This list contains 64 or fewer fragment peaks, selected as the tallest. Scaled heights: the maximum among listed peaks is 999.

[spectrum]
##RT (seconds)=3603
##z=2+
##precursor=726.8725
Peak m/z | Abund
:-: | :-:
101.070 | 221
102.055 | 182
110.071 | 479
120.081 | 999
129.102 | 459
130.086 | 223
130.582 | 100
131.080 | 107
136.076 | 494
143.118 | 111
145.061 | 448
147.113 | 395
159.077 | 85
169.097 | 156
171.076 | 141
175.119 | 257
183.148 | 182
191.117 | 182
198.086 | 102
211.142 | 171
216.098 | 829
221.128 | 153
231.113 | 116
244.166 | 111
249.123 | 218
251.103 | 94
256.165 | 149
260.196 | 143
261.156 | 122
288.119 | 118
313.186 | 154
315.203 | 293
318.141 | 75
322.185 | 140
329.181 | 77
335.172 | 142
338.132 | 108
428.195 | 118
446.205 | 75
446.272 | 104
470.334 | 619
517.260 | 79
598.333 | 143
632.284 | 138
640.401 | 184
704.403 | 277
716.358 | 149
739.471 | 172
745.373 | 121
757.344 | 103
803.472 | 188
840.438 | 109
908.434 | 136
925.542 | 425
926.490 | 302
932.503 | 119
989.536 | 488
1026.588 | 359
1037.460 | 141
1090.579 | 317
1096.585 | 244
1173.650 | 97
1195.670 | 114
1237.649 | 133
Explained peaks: 147.11: y1, 260.20: y2, 470.33: y4, 704.40: y6, 803.47: y7, 932.50: y8, 989.54: y9, 1090.58: y10, 1237.65: y11, 145.06: b2, 216.10: b3, 129.10: y1-H2O, 130.09: y1-NH3, 640.40: y6-CH4SO, 739.47: y7-CH4SO, 925.54: y9-CH4SO, 1026.59: y10-CH4SO, 1173.65: y11-CH4SO, 198.09: b3-H2O, 446.21: b5-H2O, 288.12: internal TGE, 102.06: Imm-E, 120.08: Imm-F
Possible sequences:
- SGAFTGEVSM[Oxidation]PILK, 0.99
Formula: C64H105N15O21S
Calculated mass: 1451.7330 Da
Mass error: -1.8 ppm
Share of listed intensity explained: 53%
Bond coverage: 10 of 13
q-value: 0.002
Precursor neutral mass: 1451.730 Da
Order taken from the database: S1-G2, S9-M10, P11-I12

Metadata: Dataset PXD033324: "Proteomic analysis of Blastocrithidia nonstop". The peptides result from digestion with trypsin. Spectra were acquired by HCD fragmentation; the instrument was LTQ Orbitrap Elite.